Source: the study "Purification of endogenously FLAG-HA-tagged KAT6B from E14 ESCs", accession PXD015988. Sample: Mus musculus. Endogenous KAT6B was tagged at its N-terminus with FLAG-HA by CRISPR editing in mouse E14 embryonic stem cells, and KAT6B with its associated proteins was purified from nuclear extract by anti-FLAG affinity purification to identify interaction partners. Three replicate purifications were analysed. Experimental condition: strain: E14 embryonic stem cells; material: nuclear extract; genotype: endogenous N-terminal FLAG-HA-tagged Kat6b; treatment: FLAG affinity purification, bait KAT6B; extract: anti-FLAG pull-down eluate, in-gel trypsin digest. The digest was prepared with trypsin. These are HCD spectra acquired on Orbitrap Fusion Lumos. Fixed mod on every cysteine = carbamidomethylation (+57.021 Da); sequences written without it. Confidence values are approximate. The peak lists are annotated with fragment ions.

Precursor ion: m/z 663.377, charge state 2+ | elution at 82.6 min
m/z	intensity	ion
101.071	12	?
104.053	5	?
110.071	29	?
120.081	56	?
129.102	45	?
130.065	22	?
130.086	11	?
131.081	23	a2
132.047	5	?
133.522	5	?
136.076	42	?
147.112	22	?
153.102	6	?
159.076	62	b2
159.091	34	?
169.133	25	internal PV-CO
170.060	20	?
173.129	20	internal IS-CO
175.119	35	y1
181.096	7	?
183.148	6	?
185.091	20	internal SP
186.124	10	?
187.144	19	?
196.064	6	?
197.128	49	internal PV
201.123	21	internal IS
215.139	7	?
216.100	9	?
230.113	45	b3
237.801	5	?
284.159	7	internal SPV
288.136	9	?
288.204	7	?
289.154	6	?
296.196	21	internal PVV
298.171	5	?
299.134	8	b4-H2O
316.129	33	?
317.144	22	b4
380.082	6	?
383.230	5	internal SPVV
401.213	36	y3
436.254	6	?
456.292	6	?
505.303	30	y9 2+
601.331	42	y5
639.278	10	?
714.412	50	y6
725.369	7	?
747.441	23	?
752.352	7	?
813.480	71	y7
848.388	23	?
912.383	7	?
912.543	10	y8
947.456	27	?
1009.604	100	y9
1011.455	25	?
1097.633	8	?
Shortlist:
1. SAASPVVISIPER | confident
Mods: none
Chemical formula: C58H100N16O19
Intensity explained: 54%
Bond coverage: 9 of 12
Organism: Mus musculus
Neutral mass: 1324.739 Da
Residues whose order the peaks leave open: S1-A2, S9-I10, P11-E12